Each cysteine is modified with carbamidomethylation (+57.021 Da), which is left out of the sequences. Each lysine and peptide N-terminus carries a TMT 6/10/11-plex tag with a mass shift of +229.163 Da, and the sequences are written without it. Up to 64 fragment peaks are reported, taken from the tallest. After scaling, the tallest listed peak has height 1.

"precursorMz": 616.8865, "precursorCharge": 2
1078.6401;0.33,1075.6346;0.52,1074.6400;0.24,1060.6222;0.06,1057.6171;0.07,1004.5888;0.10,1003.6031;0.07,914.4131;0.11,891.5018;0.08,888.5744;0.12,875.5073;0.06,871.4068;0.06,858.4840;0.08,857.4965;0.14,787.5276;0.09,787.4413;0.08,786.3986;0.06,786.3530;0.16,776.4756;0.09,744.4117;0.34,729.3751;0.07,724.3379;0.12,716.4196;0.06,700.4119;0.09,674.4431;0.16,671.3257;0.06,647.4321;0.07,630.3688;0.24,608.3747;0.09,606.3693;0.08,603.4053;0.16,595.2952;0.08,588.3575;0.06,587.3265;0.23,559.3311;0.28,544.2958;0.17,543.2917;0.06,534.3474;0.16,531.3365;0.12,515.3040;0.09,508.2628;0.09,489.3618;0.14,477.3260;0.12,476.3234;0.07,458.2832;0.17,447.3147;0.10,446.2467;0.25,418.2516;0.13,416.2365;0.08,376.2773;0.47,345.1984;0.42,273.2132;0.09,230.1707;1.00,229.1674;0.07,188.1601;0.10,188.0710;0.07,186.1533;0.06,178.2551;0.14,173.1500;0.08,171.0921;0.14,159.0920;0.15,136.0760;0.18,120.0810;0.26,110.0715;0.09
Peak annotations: 230.1707 intact tag, 345.1984 b1+, 376.2773 y1+, 418.2516 a2+, 446.2467 b2+, 489.3618 y2+, 531.3365 a3+, 559.3311 b3+, 603.4053 y3+, 608.3747 parent-NH3++, 630.3688 b4+, 674.4431 y4+, 716.4196 a5+, 744.4117 b5+, 787.5276 y5+, 857.4965 b6+, 888.5744 y6+
Possible identities: {"DTLANLK": "99%"}
Monoisotopic mass: 1231.7542 Da
Precursor error: +3.5 ppm
Share of listed intensity explained: 43%
From protein: Rubrerythrin (Dhaf_0382, B8G1S6)
Position in protein: 86-92
Protein's organism: Desulfitobacterium hafniense
Measured neutral mass: 1231.758 Da
Residues whose order the peaks leave open: none

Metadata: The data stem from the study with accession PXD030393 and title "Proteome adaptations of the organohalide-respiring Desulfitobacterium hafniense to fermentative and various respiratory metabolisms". Source species: Desulfitobacterium hafniense DCB-2. Sample details: strain: DCB-2; material: cells; extract: OFF-Gel peptide fraction; fraction: 01. The digest was prepared with trypsin. MS2 spectra: HCD, acquired on Orbitrap Fusion Lumos.